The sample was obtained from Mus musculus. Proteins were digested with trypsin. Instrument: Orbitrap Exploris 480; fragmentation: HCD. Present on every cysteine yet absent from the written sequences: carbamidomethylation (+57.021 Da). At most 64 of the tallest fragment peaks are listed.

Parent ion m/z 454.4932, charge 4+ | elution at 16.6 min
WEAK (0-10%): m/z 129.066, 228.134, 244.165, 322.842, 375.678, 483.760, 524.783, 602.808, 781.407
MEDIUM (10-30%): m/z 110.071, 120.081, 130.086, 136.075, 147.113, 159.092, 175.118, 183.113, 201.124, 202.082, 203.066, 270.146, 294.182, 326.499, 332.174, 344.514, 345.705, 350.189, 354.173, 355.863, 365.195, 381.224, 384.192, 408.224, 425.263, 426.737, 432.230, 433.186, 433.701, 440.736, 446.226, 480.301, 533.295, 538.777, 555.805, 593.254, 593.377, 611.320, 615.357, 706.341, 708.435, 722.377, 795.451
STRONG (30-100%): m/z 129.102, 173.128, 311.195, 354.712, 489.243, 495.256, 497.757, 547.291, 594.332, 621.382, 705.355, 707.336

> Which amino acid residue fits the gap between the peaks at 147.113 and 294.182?
A residue mass of 147.068, that of phenylalanine (F), matches the observed gap of 147.069.

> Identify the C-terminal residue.
That is lysine (K).

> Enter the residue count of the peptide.
Peptide length = 16 residues.

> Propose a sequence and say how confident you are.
{"KNKGDSHLNVQVSNFK": 0.99}

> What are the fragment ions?
imm(H): 110.071
imm(F): 120.081
y(1)-H2O: 129.102
y(1)-NH3: 130.086
y(1): 147.113
internal SN: 202.082
internal DS: 203.066
internal LN: 228.134
y(2): 294.182
b(9)^3: 332.174
b(10)^3: 365.195
b(7)-NH3^2: 375.678
b(7)^2: 384.192
y(3): 408.224
b(8)^2: 440.736
b(9)-NH3^2: 489.243
y(4): 495.256
b(9)^2: 497.757
b(10)-NH3^2: 538.777
b(10)^2: 547.291
b(11)-NH3^2: 602.808
b(11)^2: 611.320
y(6)-NH3: 705.355
y(6): 722.377

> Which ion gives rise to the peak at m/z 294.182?
m/z 294.182: y(2), the last 2 residues (FK), charge 1+.

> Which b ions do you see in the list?
b7, b8, b9, b10 and b11.